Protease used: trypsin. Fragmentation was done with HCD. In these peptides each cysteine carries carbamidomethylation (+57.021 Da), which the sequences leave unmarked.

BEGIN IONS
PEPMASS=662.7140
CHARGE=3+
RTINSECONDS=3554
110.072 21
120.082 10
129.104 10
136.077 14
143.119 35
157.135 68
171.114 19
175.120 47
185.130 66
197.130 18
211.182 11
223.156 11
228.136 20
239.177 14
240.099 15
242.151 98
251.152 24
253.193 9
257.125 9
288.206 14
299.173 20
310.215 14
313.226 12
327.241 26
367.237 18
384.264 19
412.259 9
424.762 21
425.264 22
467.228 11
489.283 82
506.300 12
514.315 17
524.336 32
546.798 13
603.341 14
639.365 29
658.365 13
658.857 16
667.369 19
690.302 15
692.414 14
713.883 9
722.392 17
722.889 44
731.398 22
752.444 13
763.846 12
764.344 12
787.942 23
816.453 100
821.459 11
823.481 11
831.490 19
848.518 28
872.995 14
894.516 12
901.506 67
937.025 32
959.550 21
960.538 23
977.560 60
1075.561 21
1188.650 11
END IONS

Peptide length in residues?
Residues: 18.

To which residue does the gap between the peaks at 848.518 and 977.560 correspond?
The gap comes to 129.042. The residue that fits is glutamate (E), residue mass 129.043.

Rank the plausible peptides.
1. LAGLGLQQLDEGLFSRLR - 99%

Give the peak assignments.
816.453 → y14++
242.151 → b3+
489.283 → y8++
157.135 → a2+
901.506 → y16++
185.130 → b2+
977.560 → y8+
175.120 → y1+
722.889 → y12-NH3++
143.119 → GL-CO internal
937.025 → y17++
848.518 → y7+
787.942 → y13++
960.538 → y8-NH3+
731.398 → y12++
425.264 → y7++ isotope
424.762 → y7++
1075.561 → y9-NH3+
959.550 → y8-H2O+
228.136 → GLG internal
299.173 → GLQ internal
667.369 → y11++
384.264 → a5+
171.114 → GL internal
831.490 → y7-NH3+
514.315 → y4-NH3+
722.392 → y12-H2O++
658.857 → y11-NH3++
603.341 → y10++
872.995 → y15++
288.206 → y2+
658.365 → y11-H2O++
546.798 → y9++
1188.650 → y10-NH3+
120.082 → imm. F
257.125 → QQ internal
412.259 → b5+

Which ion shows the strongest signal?
The annotation at m/z 816.453 is y14++, which stands for the last 14 residues (GLQQLDEGLFSRLR), charge 2+.